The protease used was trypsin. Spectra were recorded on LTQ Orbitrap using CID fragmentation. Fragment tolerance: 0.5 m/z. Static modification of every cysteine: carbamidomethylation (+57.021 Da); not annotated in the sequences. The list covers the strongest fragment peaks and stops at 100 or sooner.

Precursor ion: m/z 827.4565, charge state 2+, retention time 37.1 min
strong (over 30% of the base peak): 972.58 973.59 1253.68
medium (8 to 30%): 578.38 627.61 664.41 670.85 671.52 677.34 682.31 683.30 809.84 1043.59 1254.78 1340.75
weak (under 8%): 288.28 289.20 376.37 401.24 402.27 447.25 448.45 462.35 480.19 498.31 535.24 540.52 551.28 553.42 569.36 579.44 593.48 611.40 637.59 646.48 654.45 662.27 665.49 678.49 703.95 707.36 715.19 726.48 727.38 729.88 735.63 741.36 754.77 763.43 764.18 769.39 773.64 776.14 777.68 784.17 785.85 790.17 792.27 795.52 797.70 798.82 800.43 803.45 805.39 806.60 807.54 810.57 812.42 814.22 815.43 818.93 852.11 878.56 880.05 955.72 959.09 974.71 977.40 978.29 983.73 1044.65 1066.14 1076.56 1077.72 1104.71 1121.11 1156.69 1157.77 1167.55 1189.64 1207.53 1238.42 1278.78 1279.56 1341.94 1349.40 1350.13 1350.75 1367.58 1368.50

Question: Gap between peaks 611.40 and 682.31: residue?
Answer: The spacing comes out at 70.91. That corresponds to alanine (A), residue mass 71.04.

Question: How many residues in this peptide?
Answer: The peptide has 16 residues.

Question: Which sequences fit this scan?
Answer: ALESPLAPVVVMASNR [0.99]

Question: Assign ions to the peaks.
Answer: 401.24 is b(4) | 402.27 is b(4) isotope | 447.25 is y(4) | 448.45 is y(4) isotope | 480.19 is b(5)-H2O | 498.31 is b(5) | 578.38 is y(5) | 579.44 is y(5) isotope | 593.48 is b(6)-H2O | 611.40 is b(6) | 627.61 is y(12) 2+ | 664.41 is b(7)-H2O | 665.49 is b(7)-H2O isotope | 670.85 is y(13) 2+ | 677.34 is y(6) | 678.49 is y(6) isotope | 682.31 is b(7) | 683.30 is b(7) isotope | 972.58 is y(9) | 973.59 is y(9) isotope | 1043.59 is y(10) | 1044.65 is y(10) isotope | 1076.56 is b(11) | 1077.72 is b(11) isotope | 1156.69 is y(11) | 1157.77 is y(11) isotope | 1189.64 is b(12)-H2O | 1253.68 is y(12) | 1254.78 is y(12) isotope | 1340.75 is y(13) | 1341.94 is y(13) isotope

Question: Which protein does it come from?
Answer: RuvB-like helicase (Tb04.29M18.640, Q583J3), residues 316 to 331.

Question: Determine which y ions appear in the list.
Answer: y4, y5, y6, y9, y10, y11, y12 and y13.

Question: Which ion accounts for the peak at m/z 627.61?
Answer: The ion y(12) 2+ gives the peak at m/z 627.61; it corresponds to the last 12 residues (PLAPVVVMASNR), charge 2+.

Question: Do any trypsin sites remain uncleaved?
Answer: Zero missed sites.